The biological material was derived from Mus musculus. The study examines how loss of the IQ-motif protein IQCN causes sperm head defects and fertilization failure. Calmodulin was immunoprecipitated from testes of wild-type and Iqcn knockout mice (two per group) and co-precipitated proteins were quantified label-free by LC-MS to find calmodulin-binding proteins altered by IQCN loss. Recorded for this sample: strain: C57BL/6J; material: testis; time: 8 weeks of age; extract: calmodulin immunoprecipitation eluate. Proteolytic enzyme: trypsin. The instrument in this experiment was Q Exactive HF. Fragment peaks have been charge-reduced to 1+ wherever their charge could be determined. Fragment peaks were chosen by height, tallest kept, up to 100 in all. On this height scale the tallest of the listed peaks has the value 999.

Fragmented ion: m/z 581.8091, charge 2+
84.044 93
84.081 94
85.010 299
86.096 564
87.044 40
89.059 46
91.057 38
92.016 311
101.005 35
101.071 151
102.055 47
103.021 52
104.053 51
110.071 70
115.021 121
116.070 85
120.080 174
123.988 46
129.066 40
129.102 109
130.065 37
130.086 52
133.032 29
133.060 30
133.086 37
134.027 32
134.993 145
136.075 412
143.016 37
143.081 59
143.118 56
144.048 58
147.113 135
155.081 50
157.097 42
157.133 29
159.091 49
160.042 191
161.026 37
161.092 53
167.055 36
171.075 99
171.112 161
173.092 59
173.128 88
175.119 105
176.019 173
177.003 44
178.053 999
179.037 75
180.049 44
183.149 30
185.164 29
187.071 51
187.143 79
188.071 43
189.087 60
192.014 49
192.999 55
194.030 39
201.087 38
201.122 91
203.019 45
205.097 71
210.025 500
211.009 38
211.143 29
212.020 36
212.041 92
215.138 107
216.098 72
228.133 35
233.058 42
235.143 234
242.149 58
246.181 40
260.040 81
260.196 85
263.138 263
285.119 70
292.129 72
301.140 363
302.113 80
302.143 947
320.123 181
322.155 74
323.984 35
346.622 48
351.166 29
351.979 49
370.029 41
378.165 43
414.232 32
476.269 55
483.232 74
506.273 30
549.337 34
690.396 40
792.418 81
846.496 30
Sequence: LGAEGGEGFVVK
Est. probability: 0.60
Neutral mass: 1161.604 Da
Assigned peaks:
147.113: y1
246.181: y2
549.337: y5
792.418: y8
171.112: b2
242.149: b3
129.102: y1-H2O
130.086: y1-NH3
143.118: a2
84.044: immonium E-H2O
84.081: immonium K-NH3
86.096: immonium L/I
102.055: immonium E
120.080: immonium F